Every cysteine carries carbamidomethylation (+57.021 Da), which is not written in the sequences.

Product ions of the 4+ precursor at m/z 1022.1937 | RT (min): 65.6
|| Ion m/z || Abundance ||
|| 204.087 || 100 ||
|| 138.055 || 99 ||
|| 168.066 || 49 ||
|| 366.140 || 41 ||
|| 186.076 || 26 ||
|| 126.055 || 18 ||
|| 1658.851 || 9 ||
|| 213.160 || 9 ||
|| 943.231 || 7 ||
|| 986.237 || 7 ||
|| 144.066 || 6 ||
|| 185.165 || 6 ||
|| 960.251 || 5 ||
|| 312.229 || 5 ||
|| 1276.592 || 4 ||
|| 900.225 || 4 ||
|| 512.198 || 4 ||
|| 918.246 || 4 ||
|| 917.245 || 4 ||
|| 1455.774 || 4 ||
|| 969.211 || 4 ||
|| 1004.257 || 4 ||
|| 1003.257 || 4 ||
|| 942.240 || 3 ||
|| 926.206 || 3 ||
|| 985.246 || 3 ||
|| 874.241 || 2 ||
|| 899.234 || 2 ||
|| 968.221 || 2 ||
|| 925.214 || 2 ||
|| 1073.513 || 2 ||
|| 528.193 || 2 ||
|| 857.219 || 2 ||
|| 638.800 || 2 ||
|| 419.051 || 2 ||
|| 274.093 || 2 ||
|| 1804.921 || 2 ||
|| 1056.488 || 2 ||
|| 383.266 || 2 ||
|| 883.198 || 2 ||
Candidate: VLVAPPSEEANTTK with an N-glycan of about 2629 Da, composition not settled, taking the precursor as the M+1 isotope peak
Posterior probability: 0.90
Other contenders: n/a
Explained peaks:
- 138.06: HexNAc fragment
- 144.07: HexNAc fragment
- 168.07: HexNAc-2H2O
- 185.17: a2
- 186.08: HexNAc-H2O
- 204.09: HexNAc
- 213.16: b2
- 312.23: b3
- 366.14: HexHexNAc
- 383.27: b4
- 512.20: HexHexNAcFuc
- 528.19: Hex2HexNAc
- 1056.49: y10-NH3
- 1073.51: y10
- 1455.77: Y0
- 1658.85: Y1
- 1804.92: Y1+Fuc

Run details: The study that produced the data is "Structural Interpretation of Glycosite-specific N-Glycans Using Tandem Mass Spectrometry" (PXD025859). Proteins reduced (DTT), alkylated (iodoacetamide), trypsin digested twice, desalted on C18/HLB; intact glycopeptides enriched by Oasis MAX and/or ZIC-HILIC in different orders; some treated with exoglycosidases; LC-MS/MS on Orbitrap Fusion Lumos with stepped collision energy. Sample conditions: organism: Mus musculus; material: brain; treatment: untreated; extract: C18 desalting, MAX then HILIC glycopeptide enrichment. Enzyme used for proteolysis: trypsin. Spectra were acquired by HCD fragmentation; the instrument was Orbitrap Fusion Lumos.